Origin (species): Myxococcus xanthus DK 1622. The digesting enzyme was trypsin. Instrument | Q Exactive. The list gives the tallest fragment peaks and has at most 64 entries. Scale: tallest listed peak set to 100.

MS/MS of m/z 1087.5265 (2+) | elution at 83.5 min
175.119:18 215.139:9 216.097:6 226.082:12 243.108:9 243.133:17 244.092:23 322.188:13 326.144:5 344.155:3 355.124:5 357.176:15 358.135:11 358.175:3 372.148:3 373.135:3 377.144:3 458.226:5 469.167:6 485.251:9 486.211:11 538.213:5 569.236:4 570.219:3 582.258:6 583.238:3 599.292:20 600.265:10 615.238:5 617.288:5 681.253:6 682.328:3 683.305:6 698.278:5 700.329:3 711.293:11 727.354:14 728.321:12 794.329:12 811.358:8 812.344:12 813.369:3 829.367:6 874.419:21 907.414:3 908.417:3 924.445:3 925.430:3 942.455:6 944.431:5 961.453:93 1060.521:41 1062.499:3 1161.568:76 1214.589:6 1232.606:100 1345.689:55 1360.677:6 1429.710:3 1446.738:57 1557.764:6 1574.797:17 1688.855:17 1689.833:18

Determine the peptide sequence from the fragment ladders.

In neutral form, the 2+ precursor at m/z 1087.5265 has a mass of 2173.038 Da.

From the C-terminus, the y series, with water plus one proton (19.018) as its origin:
y1 175.119: +156.101 = R
y2 322.188: +147.069 = F
y3 485.251: +163.063 = Y
y4 599.292: +114.041 = N
y5 727.354: +128.062 = Q
y6 874.419: +147.065 = F
y7 961.453: +87.034 = S
y8 1060.521: +99.068 = V
y9 1161.568: +101.047 = T
y10 1232.606: +71.038 = A
y11 1345.689: +113.083 = L/I
y12 1446.738: +101.049 = T
y13 1574.797: +128.059 = Q
Interval from the last y ion to the full peptide (MH+): 599.25 = a stretch of undetermined residues

The b-ion series, read from the N-terminus, with a start of 1.007 (one proton):
b2 243.133: +242.126 = possibly E + L/I, or K + N (order not shown)
b3 357.176: +114.043 = N
b5 600.265: +243.089 = possibly D + Q, or E + N, or G + W (order not shown)
b6 728.321: +128.056 = Q
b7 829.367: +101.046 = T
b8 942.455: +113.088 = L/I

Putting the steps together: [242.126]N[243.089]QTLATVSFQNYFR. This is not a full sequence. L is written for L/I.

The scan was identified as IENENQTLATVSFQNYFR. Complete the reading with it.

242.126 = IE (calculated 242.127)
243.089 = EN (calculated 243.086)
The peptide's calculated mass is 2173.044 Da.

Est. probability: 99%
Peak identities: y1 = 175.119 | y2 = 322.188 | y3 = 485.251 | y4 = 599.292 | y5 = 727.354 | y6 = 874.419 | y7 = 961.453 | y8 = 1060.521 | y9 = 1161.568 | y10 = 1232.606 | y11 = 1345.689 | y12 = 1446.738 | y13 = 1574.797 | b2 = 243.133 | b3 = 357.176 | b5 = 600.265 | b6 = 728.321 | b7 = 829.367 | b8 = 942.455 | y7-NH3 = 944.431 | y10-H2O = 1214.589 | b5-NH3 = 583.238 | b6-NH3 = 711.293 | b7-H2O = 811.358 | b7-NH3 = 812.344 | b8-H2O = 924.445 | b8-NH3 = 925.430 | b14-H2O = 1557.764 | a2 = 215.139 | a6 = 700.329 | internal-EN-CO = 216.097 | internal-EN-H2O = 226.082 | internal-NQ = 243.108 | internal-EN = 244.092 | internal-NQT-H2O = 326.144 | internal-NQT = 344.155 | internal-ENE-H2O = 355.124 | internal-NEN = 358.135 | internal-ENE = 373.135